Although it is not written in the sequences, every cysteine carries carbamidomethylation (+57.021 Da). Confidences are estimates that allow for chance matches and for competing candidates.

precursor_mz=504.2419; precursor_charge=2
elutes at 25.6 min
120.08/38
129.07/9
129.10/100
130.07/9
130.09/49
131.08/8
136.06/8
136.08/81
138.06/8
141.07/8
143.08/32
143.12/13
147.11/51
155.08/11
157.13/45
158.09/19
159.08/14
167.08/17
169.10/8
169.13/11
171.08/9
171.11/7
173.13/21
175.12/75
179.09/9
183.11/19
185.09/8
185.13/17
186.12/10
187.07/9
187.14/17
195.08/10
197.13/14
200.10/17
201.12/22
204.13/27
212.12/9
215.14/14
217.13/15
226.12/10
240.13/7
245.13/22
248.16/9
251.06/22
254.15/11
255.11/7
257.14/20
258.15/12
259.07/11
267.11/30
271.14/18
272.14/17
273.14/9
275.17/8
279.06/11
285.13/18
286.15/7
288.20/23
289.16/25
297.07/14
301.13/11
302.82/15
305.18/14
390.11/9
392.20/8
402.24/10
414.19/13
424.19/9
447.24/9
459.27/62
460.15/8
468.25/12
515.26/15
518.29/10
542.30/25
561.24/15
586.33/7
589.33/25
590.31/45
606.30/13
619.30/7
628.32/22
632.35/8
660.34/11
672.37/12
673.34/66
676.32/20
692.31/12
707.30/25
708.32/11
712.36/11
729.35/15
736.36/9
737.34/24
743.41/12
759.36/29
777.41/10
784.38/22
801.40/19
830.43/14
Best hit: AAQM(+15.99)MGINR (75%) / AAQMM(+15.99)GINR (20%)
Positional isomers that this scan does not fully resolve.
Neutral mass: 1006.469 Da
Annotated peaks, assuming the first: 143.08 (b2); 158.09 (y1-NH3); 175.12 (y1); 271.14 (b3); 272.14 (y2-NH3); 289.16 (y2); 402.24 (y3); 459.27 (y4); 590.31 (y5); 673.34 (y6-CH4SO); 737.34 (y6); 801.40 (y7-CH4SO)

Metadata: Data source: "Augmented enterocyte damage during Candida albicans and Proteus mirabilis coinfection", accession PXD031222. Species in the dataset: Candida albicans and Proteus mirabilis HI4320. The sample: strain: HI4320; medium: KBM cell culture medium; treatment: none (unconditioned medium); time: 5 h. The proteins had been digested by trypsin. Instrument of acquisition: Q Exactive HF.